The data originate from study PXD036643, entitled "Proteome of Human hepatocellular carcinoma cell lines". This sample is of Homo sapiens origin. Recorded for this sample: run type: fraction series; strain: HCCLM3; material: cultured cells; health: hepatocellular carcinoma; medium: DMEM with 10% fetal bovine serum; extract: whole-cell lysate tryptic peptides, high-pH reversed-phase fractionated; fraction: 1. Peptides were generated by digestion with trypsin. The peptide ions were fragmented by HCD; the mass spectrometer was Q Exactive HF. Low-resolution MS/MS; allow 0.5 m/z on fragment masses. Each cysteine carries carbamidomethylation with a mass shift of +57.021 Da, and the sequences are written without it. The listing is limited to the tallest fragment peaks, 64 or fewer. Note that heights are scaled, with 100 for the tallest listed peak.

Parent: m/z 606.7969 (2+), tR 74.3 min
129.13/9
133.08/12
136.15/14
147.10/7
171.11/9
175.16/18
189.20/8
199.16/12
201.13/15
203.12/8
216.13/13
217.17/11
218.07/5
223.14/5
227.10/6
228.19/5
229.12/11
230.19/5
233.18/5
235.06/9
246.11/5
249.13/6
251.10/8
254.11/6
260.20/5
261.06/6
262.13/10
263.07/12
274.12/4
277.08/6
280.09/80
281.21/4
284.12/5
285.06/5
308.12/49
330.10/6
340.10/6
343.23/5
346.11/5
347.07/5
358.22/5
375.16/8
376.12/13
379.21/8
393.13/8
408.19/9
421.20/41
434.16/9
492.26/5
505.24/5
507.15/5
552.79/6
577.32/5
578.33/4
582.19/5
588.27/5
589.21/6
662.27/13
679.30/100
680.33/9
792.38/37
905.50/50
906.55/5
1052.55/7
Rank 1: CFLLPMFER (confidence 0.99)
Elemental formula: C56H85N13O13S2
Calculated monoisotopic mass: 1211.5831 Da
Explained intensity: 56%
Neutral mass: 1211.579 Da
Termini: one end was not made by the enzyme
Order taken from the database: M6-E8
Matched peaks: y1 (175.16), y4 (582.19), y5 (679.30), y6 (792.38), y7 (905.50), y8 (1052.55), b2 (308.12), b3 (421.20), y3-NH3 (434.16), y5-NH3 (662.27), a1 (133.08), a2 (280.09), a3 (393.13), y5 13C (680.33), y7 13C (906.55)